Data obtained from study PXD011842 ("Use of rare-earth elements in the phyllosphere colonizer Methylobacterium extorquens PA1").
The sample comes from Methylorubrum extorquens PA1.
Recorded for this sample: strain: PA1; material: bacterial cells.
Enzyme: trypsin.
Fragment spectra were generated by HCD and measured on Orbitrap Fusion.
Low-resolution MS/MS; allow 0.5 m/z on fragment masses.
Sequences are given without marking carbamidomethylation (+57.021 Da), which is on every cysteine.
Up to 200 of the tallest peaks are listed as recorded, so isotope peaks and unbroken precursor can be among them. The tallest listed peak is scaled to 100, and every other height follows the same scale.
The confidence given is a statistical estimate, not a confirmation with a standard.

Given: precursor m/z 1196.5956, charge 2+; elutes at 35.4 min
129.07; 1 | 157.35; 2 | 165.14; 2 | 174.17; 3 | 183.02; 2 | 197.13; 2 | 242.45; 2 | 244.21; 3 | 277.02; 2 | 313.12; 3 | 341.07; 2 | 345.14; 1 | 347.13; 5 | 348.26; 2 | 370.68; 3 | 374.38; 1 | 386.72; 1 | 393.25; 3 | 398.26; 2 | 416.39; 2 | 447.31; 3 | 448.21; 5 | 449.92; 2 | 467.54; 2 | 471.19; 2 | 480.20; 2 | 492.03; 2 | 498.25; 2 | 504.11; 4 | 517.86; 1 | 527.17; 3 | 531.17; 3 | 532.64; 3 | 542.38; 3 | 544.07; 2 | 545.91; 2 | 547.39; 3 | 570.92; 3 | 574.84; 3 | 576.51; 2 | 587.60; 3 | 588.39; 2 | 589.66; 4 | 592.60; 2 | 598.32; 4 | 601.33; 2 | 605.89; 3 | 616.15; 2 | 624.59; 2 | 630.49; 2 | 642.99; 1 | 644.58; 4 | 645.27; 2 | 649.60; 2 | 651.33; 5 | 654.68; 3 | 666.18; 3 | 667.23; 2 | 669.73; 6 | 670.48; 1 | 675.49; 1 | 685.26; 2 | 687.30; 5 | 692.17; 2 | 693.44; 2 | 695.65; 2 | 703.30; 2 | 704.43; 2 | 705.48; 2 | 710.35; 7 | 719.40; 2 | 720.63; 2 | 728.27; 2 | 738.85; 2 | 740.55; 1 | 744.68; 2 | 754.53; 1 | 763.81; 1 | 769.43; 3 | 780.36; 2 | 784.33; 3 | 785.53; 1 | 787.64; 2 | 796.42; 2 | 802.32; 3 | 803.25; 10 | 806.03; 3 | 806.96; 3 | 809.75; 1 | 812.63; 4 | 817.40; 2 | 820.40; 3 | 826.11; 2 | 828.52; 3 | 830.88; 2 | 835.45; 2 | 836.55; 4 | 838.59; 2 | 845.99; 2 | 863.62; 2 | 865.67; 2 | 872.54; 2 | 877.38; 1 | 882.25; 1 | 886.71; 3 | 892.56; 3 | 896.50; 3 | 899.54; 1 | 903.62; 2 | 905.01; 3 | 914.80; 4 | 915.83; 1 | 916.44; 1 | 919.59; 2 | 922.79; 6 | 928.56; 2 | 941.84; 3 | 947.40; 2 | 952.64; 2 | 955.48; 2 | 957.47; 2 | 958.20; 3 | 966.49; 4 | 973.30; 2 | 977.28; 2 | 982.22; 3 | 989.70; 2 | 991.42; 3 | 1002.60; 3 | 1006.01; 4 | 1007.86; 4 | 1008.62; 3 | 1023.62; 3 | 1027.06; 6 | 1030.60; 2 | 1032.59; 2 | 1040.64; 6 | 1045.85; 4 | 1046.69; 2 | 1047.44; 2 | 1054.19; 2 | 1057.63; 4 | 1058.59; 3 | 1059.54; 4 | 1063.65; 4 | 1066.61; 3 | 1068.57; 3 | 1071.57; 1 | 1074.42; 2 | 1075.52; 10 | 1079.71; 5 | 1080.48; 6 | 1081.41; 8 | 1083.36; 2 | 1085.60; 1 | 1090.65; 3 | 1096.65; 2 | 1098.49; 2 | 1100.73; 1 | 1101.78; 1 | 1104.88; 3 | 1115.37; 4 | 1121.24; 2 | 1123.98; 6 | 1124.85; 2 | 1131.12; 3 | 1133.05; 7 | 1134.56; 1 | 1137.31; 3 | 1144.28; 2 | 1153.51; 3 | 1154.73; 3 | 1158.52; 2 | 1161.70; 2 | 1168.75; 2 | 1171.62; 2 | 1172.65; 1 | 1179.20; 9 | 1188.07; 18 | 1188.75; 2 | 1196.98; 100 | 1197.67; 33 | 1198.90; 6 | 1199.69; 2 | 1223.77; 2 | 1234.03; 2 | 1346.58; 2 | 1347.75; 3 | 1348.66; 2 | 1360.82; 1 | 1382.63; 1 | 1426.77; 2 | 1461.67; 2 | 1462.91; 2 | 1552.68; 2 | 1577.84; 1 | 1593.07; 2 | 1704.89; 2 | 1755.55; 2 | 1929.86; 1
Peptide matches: {"GADSVTATVEDDKGKTQQLTAEK": 0.90}
Mods: none; Elemental formula: C98H166N28O41; Mass error: +0.1 ppm; Share of listed intensity explained: 11%; Cleavages seen: 10 of 22; Precursor neutral mass: 2391.177 Da
Labelled peaks: 1188.07 is precursor-18^2; 1075.52 is y20^2; 1133.05 is y21^2; 347.13 is y3; 448.21 is y4; 784.33 is b9-18; 313.12 is b4-18; 802.32 is b9; 531.17 is b6; 244.21 is b3; 817.40 is y7; 685.26 is b8-18; 1461.67 is y13; 703.30 is b8; 129.07 is b2; 675.49 is a8; 916.44 is b18^2; 1085.60 is y10-18